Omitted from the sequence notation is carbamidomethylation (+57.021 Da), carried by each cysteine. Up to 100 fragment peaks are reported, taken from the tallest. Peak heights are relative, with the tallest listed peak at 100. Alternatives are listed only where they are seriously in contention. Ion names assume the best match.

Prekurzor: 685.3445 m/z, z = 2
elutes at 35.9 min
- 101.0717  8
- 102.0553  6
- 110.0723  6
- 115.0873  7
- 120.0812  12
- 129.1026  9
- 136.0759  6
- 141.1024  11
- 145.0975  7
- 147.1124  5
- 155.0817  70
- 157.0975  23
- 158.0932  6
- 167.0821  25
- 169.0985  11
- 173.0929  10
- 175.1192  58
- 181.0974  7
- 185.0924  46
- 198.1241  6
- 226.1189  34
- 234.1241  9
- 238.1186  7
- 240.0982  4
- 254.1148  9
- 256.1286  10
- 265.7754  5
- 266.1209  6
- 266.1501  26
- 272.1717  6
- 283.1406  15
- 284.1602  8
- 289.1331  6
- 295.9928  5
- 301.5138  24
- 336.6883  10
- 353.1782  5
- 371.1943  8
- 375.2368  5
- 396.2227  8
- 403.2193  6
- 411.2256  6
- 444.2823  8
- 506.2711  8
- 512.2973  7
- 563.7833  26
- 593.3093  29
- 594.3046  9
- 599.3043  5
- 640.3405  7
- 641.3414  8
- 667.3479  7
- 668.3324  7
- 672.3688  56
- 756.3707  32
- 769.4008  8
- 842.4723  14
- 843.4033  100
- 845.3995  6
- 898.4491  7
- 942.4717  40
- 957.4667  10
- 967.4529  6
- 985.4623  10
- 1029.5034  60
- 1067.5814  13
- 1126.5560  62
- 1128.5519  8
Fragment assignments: Y immonium = 136.0759, int. AP-CO = 141.1024, a2+ = 145.0975, b2-H2O+ = 155.0817, int. PS-CO = 157.0975, y1-NH3+ = 158.0932, int. PS-H2O = 167.0821, int. AP = 169.0985, b2+ = 173.0929, y1+ = 175.1192, int. PS = 185.0924, b3-H2O+ = 226.1189, int. APS-H2O = 238.1186, int. APS = 256.1286, int. PSV-H2O = 266.1501, int. PSV = 284.1602, int. PSVS = 371.1943, y3+ = 375.2368, y4+ = 506.2711, y10++ = 563.7833, y5+ = 593.3093, y11++ = 599.3043, y6+ = 756.3707, y7+ = 843.4033, y8+ = 942.4717, y9+ = 1029.5034, y10+ = 1126.5560
Assignment: ATAPSVSYSMTVR
Probability correct: 99%
Error: +2.7 ppm
Explained intensity: 66%
Bonds covered: 10 of 12
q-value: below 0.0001
Species: Streptomyces peucetius
Measured neutral mass: 1368.674 Da
Order not shown by the fragments: A1-T2, T11-V12

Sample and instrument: The sample under study is from Streptomyces peucetius subsp. caesius. Cleavage enzyme: trypsin. The measurements used Q Exactive HF as the mass spectrometer and HCD for fragmentation.